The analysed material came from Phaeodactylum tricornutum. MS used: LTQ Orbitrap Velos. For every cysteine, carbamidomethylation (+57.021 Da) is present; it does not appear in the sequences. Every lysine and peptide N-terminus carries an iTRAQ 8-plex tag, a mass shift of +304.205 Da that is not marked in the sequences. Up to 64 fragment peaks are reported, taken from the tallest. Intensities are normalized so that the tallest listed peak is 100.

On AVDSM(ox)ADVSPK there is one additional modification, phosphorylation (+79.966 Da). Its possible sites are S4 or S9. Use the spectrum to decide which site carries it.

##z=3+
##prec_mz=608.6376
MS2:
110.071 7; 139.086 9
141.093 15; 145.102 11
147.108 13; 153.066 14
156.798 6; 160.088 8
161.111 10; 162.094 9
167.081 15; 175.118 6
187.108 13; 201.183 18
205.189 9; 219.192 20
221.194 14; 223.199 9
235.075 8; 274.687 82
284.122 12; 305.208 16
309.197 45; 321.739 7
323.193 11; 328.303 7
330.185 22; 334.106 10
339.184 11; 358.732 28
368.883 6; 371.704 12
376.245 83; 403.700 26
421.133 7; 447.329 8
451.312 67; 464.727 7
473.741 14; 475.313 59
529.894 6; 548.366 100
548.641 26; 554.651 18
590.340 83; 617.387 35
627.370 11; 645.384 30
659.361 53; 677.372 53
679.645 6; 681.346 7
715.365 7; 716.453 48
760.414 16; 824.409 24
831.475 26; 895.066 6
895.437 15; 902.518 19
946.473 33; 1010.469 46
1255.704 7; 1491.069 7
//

The site is S9, that is, AVDSM(ox)ADVS(ph)PK. Agreement with b4 at 677.372, b5 at 824.409 and b7 at 1010.469 is found for S9 but not for S4.

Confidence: near certain, 99%
Annotated peaks: {"y2": 548.366, "b1": 376.245, "b3": 590.340, "y2++": 274.687, "y1": 451.312, "b2": 475.313, "b4": 677.372, "b4-H2O": 659.361, "y4-H3PO4": 716.453, "b7": 1010.469, "y3-H3PO4++": 309.197, "y3-H3PO4": 617.387, "b7-CH4SO": 946.473, "y4-H3PO4++": 358.732, "y5-H3PO4": 831.475, "b5": 824.409, "y6-H3PO4": 902.518, "intact tag": 305.208, "b5-CH4SO": 760.414, "b6": 895.437, "internal M(ox)AD": 334.106, "internal SM(ox)": 235.075, "internal DSM(ox)A": 421.133, "y3": 715.365}